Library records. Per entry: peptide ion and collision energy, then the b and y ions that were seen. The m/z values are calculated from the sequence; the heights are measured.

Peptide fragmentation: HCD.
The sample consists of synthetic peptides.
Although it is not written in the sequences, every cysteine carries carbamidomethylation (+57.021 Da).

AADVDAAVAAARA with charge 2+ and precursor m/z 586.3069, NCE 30
143.081 (22) b_2
246.156 (5) y_2
258.108 (97) b_3
317.193 (10) y_3
357.177 (20) b_4
388.230 (24) y_4
459.267 (60) y_5
472.204 (20) b_5
543.241 (12) b_6
558.336 (57) y_6
614.278 (12) b_7
629.373 (59) y_7
700.410 (46) y_8
713.346 (3) b_8
784.384 (2) b_9
815.437 (100) y_9
914.505 (17) y_10
1029.532 (16) y_11

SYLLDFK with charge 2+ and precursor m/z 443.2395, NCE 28
147.113 (6) y_1
251.103 (37) b_2
294.181 (38) y_2
318.192 (1) y_5^2
364.187 (7) b_3
399.723 (1) y_6^2
409.208 (15) y_3
522.292 (32) y_4
635.376 (100) y_5
798.440 (6) y_6

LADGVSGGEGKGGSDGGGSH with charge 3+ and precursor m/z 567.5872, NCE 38
156.077 (100) y_1
185.128 (36) b_2
243.109 (22) y_2
300.130 (6) y_3
357.152 (5) y_4
357.177 (6) b_4
414.173 (45) y_5
429.689 (5) y_10^2
458.199 (11) y_11^2
522.721 (3) y_12^2
529.200 (19) y_6
543.265 (1) b_13^2
551.231 (8) y_13^2
579.742 (16) y_14^2
616.232 (8) y_7
623.258 (38) y_15^2
672.805 (3) b_16^2
673.254 (13) y_8
701.316 (7) b_17^2
730.275 (45) y_9
758.817 (5) y_18^2
794.335 (2) y_19^2
858.370 (6) y_10
915.391 (13) y_11
1044.434 (3) y_12
1101.456 (3) y_13
1158.477 (6) y_14
1245.509 (9) y_15